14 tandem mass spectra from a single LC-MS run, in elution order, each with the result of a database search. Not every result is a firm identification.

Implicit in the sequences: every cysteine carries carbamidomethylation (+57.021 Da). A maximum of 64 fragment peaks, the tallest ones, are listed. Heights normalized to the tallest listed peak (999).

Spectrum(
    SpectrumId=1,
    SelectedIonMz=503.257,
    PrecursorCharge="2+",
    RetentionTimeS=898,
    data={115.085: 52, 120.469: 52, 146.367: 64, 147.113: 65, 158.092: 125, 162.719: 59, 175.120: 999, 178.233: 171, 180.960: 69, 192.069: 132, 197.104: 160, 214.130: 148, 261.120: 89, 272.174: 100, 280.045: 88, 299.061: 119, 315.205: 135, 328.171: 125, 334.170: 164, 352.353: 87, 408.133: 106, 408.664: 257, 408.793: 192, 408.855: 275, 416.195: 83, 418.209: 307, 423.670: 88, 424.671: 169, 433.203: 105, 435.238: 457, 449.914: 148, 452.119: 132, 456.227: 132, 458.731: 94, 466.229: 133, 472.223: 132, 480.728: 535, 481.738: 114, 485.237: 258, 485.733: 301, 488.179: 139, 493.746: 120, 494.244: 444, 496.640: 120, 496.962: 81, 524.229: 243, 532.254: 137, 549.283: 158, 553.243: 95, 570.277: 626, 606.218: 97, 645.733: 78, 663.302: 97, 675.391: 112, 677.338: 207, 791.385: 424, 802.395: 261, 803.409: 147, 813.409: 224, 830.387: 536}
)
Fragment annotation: 158.09 [y1-NH3] | 175.12 [y1] | 197.10 [b2-NH3] | 214.13 [b2] | 328.17 [b3] | 334.17 [b6 2+] | 418.21 [y3-NH3] | 435.24 [y3] | 456.23 [b4] | 493.75 [parent-H2O 2+] | 494.24 [parent-NH3 2+] | 532.25 [y4-NH3] | 549.28 [y4] | 553.24 [b5-NH3] | 570.28 [b5] | 677.34 [y5] | 791.39 [y6] | 802.40 [a7] | 830.39 [b7]
Proposed sequence: GRNQNPYR with an M+1 precursor
Assignment confidence: very high

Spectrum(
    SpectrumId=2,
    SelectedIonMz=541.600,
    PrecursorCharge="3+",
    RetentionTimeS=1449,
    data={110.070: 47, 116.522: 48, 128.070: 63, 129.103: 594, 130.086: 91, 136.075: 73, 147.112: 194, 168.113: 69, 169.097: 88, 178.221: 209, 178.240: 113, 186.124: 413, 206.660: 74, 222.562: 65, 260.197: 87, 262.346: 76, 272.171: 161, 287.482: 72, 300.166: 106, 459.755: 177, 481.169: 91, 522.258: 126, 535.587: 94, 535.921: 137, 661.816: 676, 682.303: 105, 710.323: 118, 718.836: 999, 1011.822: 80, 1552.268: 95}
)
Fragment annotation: 129.10 [y1-H2O] | 130.09 [y1-NH3] | 136.08 [imm(Y)] | 147.11 [y1] | 168.11 [b2-H2O] | 169.10 [b2-NH3] | 186.12 [b2] | 260.20 [y2] | 272.17 [a3] | 300.17 [b3] | 522.26 [y12 3+] | 535.59 [parent-NH3 3+] | 535.92 [parent-NH3 3+ iso1] | 661.82 [y10 2+] | 710.32 [y11-NH3 2+] | 718.84 [y11 2+]
Proposed sequence: GKNPERDCQNYIK with an M+1 precursor
Assignment confidence: high

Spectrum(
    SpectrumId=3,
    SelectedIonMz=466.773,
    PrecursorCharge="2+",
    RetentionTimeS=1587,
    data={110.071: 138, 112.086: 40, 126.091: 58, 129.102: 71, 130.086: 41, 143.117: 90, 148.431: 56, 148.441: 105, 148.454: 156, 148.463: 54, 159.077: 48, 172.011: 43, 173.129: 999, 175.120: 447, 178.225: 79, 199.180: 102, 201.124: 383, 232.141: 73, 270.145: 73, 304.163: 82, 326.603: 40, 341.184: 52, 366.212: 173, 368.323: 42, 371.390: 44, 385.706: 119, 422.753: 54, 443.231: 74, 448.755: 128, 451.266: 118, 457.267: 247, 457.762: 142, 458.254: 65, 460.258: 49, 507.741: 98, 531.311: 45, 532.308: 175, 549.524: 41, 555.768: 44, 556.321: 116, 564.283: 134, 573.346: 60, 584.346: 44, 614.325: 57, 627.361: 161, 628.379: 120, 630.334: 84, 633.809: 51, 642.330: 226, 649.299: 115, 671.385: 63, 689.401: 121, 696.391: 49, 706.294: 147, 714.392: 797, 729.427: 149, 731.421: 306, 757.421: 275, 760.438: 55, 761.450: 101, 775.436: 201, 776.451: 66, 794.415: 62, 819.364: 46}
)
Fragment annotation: 112.09 [imm(R-NH3)] | 159.08 [internal SA] | 173.13 [a2] | 175.12 [y1] | 201.12 [b2] | 270.15 [b3-H2O] | 304.16 [y2] | 341.18 [b4-H2O] | 366.21 [y6 2+] | 422.75 [y7 2+] | 443.23 [y3-NH3] | 457.27 [parent-H2O 2+] | 457.76 [parent-NH3 2+] | 460.26 [y3] | 556.32 [y4-NH3] | 573.35 [y4] | 627.36 [y5-NH3] | 628.38 [b6] | 714.39 [y6-NH3] | 729.43 [a7] | 731.42 [y6] | 757.42 [b7]
Proposed sequence: SLSAIRER with an M+1 precursor
Assignment confidence: very high

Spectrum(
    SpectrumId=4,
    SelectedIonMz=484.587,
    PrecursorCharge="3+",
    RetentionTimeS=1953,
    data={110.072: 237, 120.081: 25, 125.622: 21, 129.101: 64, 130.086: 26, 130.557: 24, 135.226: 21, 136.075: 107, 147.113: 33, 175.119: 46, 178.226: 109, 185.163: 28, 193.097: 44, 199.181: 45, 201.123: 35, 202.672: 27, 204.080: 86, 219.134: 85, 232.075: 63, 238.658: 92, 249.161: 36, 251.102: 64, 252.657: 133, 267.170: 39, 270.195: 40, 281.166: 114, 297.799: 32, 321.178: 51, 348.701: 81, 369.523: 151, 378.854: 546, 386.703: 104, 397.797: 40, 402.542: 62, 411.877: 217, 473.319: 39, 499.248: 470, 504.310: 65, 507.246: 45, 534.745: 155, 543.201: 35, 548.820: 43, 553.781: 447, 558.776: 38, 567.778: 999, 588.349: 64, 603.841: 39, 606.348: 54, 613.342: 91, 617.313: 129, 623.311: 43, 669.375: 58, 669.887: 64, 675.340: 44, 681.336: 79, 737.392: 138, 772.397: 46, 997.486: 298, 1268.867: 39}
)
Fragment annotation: 110.07 [imm(H)] | 136.08 [imm(Y)] | 175.12 [b3-H2O 2+] | 201.12 [y2-H2O] | 219.13 [y2] | 251.10 [internal YS] | 252.66 [b4 2+] | 270.20 [b2] | 281.17 [b5 2+] | 499.25 [b9 2+] | 504.31 [b4] | 558.78 [b10-H2O 2+] | 567.78 [b10 2+] | 617.31 [b11 2+] | 623.31 [y6-H2O] | 997.49 [b9]
Proposed sequence: IRPHGYSGEHVLS
Assignment confidence: very high

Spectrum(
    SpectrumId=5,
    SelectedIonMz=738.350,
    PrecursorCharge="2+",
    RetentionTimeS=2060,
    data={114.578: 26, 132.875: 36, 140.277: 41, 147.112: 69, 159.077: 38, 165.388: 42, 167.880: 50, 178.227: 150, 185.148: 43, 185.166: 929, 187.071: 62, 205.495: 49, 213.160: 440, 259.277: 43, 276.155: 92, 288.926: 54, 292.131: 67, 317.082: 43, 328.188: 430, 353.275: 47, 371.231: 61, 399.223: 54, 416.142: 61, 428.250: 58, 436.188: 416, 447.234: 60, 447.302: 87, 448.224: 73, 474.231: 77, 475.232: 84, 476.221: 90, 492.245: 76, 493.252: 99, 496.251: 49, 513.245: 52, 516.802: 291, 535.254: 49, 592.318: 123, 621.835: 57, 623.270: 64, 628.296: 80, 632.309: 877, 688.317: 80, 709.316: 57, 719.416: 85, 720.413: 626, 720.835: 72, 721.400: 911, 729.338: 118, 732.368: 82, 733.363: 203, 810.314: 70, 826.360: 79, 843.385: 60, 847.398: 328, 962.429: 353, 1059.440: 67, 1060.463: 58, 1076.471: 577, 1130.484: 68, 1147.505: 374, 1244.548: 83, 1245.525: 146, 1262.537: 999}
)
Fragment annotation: 147.11 [y1] | 159.08 [internal DA-CO] | 185.17 [a2] | 187.07 [internal DA] | 213.16 [b2] | 276.16 [y2] | 328.19 [b3] | 371.23 [a4] | 399.22 [b4] | 416.14 [internal DAND] | 436.19 [y3] | 535.25 [y4] | 628.30 [b6] | 632.31 [y5] | 688.32 [y12 2+] | 729.34 [parent-NH3 2+] | 733.36 [y6] | 826.36 [b8-NH3] | 843.39 [b8] | 847.40 [y7] | 962.43 [y8] | 1059.44 [y9-NH3] | 1076.47 [y9] | 1130.48 [y10-NH3] | 1147.51 [y10] | 1245.53 [y11-NH3] | 1262.54 [y11]
Proposed sequence: VLDANDNTPVCEK with an M+1 precursor
Assignment confidence: very high

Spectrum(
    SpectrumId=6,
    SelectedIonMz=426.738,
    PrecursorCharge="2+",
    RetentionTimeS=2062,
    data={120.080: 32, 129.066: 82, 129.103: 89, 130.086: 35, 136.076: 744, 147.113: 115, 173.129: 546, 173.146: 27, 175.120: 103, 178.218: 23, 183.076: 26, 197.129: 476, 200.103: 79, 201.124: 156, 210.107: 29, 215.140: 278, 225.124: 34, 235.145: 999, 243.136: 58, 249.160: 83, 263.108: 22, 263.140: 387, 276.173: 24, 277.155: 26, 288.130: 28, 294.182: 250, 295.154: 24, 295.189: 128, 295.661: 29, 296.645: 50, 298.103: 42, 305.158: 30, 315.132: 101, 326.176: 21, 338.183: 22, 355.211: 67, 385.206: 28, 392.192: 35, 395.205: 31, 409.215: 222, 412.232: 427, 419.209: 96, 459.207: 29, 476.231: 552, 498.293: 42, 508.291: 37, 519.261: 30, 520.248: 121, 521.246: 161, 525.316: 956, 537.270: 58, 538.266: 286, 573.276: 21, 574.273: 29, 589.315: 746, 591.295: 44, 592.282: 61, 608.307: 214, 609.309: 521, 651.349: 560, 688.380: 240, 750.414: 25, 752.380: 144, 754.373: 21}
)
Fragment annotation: 136.08 [imm(Y)] | 173.13 [a2] | 175.12 [y1] | 201.12 [b2] | 326.18 [y5 2+] | 392.19 [y3-NH3] | 409.22 [y3] | 520.25 [y4-H2O] | 521.25 [y4-NH3] | 538.27 [y4] | 651.35 [y5] | 750.41 [y6]
Proposed sequence: TVIEYAR with an M+1 precursor
Assignment confidence: high

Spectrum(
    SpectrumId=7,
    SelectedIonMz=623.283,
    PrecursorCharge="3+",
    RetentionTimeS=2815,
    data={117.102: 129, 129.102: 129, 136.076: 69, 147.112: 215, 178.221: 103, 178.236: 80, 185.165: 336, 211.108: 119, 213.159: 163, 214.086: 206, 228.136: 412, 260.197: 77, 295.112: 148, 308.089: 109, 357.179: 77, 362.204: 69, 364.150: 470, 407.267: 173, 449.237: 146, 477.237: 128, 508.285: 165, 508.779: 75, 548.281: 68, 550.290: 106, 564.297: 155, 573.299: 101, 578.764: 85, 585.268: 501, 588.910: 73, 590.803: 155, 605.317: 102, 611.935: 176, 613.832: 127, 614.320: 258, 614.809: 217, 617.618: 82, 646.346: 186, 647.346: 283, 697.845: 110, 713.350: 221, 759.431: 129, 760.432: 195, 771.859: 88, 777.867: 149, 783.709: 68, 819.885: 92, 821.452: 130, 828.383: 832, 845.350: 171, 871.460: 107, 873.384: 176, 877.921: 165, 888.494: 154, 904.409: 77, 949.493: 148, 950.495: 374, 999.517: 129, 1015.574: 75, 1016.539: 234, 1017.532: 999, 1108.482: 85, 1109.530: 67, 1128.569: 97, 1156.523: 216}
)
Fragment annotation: 129.10 [y1-H2O] | 136.08 [imm(Y)] | 147.11 [y1] | 357.18 [y6 2+] | 449.24 [y4] | 550.29 [y5] | 578.76 [y9 2+] | 617.62 [parent-NH3 3+] | 713.35 [y6] | 819.89 [y14-NH3 2+] | 828.38 [y14 2+] | 873.38 [y7] | 1156.52 [y9]
Proposed sequence: N[Deamidated]PNGEKAPWCYTTNSK
Assignment confidence: moderate
Close rivals: NPN[Deamidated]GEKAPWCYTTNSK - very low

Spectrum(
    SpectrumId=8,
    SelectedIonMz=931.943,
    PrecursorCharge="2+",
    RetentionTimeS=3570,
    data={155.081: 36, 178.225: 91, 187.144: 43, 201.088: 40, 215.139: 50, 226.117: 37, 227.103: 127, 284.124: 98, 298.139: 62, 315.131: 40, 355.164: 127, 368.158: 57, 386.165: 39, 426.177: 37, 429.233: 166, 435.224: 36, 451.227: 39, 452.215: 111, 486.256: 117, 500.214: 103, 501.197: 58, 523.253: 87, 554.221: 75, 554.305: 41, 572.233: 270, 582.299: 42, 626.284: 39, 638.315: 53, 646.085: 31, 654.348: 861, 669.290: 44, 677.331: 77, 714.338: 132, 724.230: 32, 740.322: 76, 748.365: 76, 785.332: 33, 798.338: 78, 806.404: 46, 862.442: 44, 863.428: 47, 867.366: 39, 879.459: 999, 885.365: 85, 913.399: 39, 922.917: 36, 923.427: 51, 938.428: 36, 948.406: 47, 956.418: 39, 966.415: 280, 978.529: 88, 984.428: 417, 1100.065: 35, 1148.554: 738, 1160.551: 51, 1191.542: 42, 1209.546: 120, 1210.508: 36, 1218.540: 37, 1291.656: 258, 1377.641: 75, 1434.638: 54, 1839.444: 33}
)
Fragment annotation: 155.08 [internal GP] | 201.09 [internal EA] | 226.12 [internal PQ] | 227.10 [internal PE] | 284.12 [internal GPE] | 298.14 [internal APE] | 315.13 [internal GEQ] | 355.16 [internal AGPE] | 386.17 [internal GEQA] | 429.23 [y4] | 452.22 [internal PAGPE] | 486.26 [y5] | 501.20 [b5] | 523.25 [internal PAGPEA] | 554.22 [b6-H2O] | 572.23 [b6] | 638.32 [internal PESVPQ] | 654.35 [y7] | 669.29 [b7] | 798.34 [b8] | 862.44 [y9-NH3] | 879.46 [y9] | 885.37 [b9] | 923.43 [parent-NH3 2+] | 966.42 [b10-H2O] | 978.53 [y10] | 984.43 [b10] | 1191.54 [b12-H2O] | 1209.55 [b12] | 1291.66 [y13] | 1377.64 [b14] | 1434.64 [b15]
Proposed sequence: ADGEQAPESVPQPAGPEAL
Assignment confidence: very high

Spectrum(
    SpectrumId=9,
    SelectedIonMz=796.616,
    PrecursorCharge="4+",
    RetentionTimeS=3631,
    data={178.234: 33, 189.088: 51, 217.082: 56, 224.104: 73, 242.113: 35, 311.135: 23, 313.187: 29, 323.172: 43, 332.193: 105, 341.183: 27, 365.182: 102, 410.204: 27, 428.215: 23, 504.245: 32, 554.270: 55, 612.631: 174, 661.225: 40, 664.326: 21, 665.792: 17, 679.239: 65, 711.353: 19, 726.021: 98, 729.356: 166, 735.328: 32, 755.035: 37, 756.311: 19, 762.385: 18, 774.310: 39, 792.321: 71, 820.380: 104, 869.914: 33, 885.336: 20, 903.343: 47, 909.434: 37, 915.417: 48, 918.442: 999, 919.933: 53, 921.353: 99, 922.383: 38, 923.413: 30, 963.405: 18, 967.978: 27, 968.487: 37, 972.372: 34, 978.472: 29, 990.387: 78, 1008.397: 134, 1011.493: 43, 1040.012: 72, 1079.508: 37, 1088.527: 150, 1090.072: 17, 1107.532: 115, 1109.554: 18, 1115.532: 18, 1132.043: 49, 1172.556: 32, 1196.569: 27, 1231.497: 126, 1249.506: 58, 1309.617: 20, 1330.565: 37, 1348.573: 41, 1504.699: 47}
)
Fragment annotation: 189.09 [a2] | 217.08 [b2] | 224.10 [internal SPG-H2O] | 242.11 [internal SPG] | 332.19 [y3] | 341.18 [internal PGSV] | 365.18 [y7 2+] | 504.25 [y5] | 612.63 [y18 3+] | 661.23 [b7-H2O] | 664.33 [internal PVGICH] | 679.24 [b7] | 726.02 [y22 3+] | 729.36 [y7] | 735.33 [y14 2+] | 755.04 [y23 3+] | 774.31 [b8-H2O] | 792.32 [b8] | 820.38 [y16 2+] | 869.91 [y17 2+] | 909.43 [y18-H2O 2+] | 915.42 [y9] | 918.44 [y18 2+] | 967.98 [y19 2+] | 968.49 [y19 2+ iso1] | 990.39 [b10-H2O] | 1008.40 [b10] | 1011.49 [y20 2+] | 1040.01 [y21 2+] | 1088.53 [y22 2+] | 1115.53 [y11] | 1132.04 [y23 2+] | 1172.56 [y12] | 1196.57 [y24 2+] | 1231.50 [b13-H2O] | 1249.51 [b13] | 1309.62 [y13] | 1330.57 [b14-H2O] | 1348.57 [b14]
Proposed sequence: SEGSSCALESPGSVPVGICHGSLGEPQGN[Deamidated]QGK
Assignment confidence: high

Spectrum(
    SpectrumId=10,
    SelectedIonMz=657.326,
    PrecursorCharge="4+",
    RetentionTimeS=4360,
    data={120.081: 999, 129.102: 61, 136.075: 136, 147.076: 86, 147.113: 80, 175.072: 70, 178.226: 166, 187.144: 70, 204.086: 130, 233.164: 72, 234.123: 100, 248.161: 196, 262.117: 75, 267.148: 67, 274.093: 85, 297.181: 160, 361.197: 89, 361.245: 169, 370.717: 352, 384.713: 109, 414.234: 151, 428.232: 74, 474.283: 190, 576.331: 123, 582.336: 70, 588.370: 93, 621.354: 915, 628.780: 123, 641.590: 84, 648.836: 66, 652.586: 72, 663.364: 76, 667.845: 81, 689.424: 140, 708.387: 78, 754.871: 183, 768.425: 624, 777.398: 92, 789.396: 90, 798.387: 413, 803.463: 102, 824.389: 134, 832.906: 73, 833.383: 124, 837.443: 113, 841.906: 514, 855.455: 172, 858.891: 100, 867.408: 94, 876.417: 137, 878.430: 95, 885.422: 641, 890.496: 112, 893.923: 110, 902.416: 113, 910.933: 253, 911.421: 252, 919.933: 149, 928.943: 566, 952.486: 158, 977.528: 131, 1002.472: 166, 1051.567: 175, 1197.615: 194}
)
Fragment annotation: 120.08 [imm(F)] | 129.10 [y1-H2O] | 136.08 [imm(Y)] | 147.08 [internal SS-CO] | 147.11 [y1] | 175.07 [internal SS] | 248.16 [y2] | 361.20 [b3] | 361.25 [y3] | 384.71 [b6 2+] | 428.23 [b7 2+] | 474.28 [b4] | 588.37 [y5] | 621.35 [b5] | 667.85 [y12 2+] | 689.42 [y6] | 754.87 [y14 2+] | 768.43 [b6] | 789.40 [y15-H2O 2+] | 798.39 [y15 2+] | 803.46 [y7] | 824.39 [b15 2+] | 832.91 [y16-H2O 2+] | 833.38 [y16-NH3 2+] | 837.44 [b7-H2O] | 841.91 [y16 2+] | 855.46 [b7] | 858.89 [b16-H2O 2+] | 876.42 [y17-H2O 2+] | 885.42 [y17 2+] | 890.50 [y8] | 902.42 [b17-H2O 2+] | 911.42 [b17 2+] | 919.93 [y18-H2O 2+] | 928.94 [y18 2+] | 977.53 [y9] | 1002.47 [y19 2+] | 1197.62 [y11]
Proposed sequence: GRFLFFSSSSSSHGYSSNTNILTK with an M+2 precursor
Assignment confidence: very high

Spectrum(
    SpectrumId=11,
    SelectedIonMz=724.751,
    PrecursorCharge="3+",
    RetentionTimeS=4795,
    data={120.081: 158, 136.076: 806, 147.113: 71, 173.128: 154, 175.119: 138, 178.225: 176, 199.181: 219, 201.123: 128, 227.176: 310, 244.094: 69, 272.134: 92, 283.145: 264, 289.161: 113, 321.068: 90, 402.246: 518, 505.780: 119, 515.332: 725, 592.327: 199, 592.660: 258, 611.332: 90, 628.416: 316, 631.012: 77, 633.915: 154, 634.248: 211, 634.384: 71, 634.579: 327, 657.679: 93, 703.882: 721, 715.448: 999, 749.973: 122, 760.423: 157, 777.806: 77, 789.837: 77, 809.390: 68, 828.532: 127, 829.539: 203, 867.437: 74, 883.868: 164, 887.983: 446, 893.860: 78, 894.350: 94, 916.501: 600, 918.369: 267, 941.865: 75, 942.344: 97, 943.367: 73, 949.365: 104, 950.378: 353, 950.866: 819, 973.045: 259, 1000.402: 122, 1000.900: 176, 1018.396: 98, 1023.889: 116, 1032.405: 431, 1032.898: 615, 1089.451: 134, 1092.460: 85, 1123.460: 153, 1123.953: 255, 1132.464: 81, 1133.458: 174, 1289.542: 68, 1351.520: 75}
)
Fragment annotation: 175.12 [y1] | 199.18 [a2] | 227.18 [b2] | 505.78 [y10 2+] | 611.33 [y19 3+] | 703.88 [y14 2+] | 760.42 [y15 2+] | 887.98 [y18 2+] | 916.50 [y19 2+] | 973.05 [y20 2+]
Proposed sequence: ILLGPGTLPALDNPPIRGGGSR with an M+1 precursor
Assignment confidence: high

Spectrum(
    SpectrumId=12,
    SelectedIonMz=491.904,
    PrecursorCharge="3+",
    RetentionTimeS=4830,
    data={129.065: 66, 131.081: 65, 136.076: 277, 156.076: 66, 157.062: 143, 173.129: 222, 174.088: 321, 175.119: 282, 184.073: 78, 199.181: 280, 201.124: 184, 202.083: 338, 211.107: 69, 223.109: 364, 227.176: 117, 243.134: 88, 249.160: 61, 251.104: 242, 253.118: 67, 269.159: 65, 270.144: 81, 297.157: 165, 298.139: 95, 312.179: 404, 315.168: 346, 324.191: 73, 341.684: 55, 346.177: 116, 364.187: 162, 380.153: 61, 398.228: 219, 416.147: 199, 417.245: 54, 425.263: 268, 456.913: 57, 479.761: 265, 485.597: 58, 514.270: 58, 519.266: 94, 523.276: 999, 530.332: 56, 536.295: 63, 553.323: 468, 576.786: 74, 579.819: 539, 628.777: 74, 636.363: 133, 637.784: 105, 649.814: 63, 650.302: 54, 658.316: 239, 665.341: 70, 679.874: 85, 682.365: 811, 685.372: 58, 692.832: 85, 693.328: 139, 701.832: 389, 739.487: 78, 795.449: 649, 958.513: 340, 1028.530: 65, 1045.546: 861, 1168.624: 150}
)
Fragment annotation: 131.08 [a2] | 136.08 [imm(Y)] | 201.12 [y2-NH3] | 417.25 [y4] | 519.27 [y9 2+] | 530.33 [y5] | 576.79 [y10 2+] | 658.32 [y11 2+] | 692.83 [y12-H2O 2+] | 693.33 [y12-H2O 2+ iso1] | 701.83 [y12 2+]
Proposed sequence: ASYDLQDLLAQAK with a calcium ion in place of two protons (+37.947 Da) (unlocalised)
Assignment confidence: low

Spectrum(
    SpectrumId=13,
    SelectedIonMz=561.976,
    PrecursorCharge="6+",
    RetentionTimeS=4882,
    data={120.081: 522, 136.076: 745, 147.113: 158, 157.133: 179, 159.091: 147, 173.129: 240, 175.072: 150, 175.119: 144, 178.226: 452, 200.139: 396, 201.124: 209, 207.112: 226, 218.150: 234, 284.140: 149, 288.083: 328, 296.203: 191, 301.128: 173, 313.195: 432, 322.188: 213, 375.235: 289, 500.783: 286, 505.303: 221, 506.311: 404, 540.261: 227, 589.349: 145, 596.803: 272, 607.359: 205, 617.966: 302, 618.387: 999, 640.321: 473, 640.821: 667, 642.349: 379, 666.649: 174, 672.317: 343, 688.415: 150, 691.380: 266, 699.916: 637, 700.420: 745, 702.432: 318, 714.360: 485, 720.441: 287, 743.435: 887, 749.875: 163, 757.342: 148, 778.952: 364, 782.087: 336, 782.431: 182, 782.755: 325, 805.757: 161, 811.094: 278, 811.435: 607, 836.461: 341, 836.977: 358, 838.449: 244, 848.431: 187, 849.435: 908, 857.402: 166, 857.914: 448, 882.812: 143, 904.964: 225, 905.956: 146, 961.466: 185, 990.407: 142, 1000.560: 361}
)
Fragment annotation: 136.08 [imm(Y)] | 157.13 [a2] | 173.13 [internal TV-CO] | 175.12 [y1] | 201.12 [internal TV] | 313.20 [y5 2+] | 322.19 [internal AIH] | 375.24 [y3] | 505.30 [y8 2+] | 506.31 [b5] | 607.36 [y5-H2O] | 618.39 [y10 2+] | 699.92 [y11 2+] | 700.42 [y11 2+ iso1] | 702.43 [b7-H2O] | 720.44 [b7] | 743.44 [y12 2+] | 778.95 [y13 2+] | 782.09 [y21 3+] | 811.09 [y22 3+] | 811.44 [y22 3+ iso1] | 836.46 [y14 2+] | 838.45 [b17-H2O 2+] | 849.44 [y23 3+] | 904.96 [b18 2+]
Proposed sequence: IAIHALTVDSGTRAEGTDASYILIRDIHSLR with an M+2 precursor
Assignment confidence: high

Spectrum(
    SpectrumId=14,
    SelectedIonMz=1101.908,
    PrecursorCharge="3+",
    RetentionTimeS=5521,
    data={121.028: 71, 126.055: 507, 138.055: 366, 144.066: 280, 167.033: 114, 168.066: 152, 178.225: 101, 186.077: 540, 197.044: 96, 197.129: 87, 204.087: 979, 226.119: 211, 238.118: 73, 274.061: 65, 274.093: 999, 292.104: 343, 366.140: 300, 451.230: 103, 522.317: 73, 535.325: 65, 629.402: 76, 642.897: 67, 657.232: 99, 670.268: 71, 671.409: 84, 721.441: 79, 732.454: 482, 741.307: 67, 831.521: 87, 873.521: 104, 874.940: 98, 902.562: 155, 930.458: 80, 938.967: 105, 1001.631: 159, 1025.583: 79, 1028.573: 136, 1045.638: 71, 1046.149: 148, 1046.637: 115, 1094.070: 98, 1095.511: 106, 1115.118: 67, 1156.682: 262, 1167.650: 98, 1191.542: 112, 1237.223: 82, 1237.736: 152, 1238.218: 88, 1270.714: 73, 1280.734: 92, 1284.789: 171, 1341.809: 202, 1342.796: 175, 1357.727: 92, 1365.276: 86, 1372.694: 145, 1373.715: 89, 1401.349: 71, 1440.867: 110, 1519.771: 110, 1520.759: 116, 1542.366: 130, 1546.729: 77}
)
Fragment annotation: 629.40 [y7] | 873.52 [y9] | 1025.58 [b10] | 1156.68 [y12] | 1167.65 [b12] | 1270.71 [y13] | 1280.73 [b13] | 1357.73 [y14]
Proposed sequence: FTLAHGSVVIAAITSCTN[Deamidated]TSNPSVMLGAGLLAK with an M+1 precursor
Assignment confidence: moderate
Close rivals: FTLAHGSVVIAAITSCTNTSNPSVMLGAGLLAK with an M+2 precursor - very low

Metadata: Enzyme: trypsin. The fragmentation method was HCD, and the measurements were made on Orbitrap Fusion Lumos.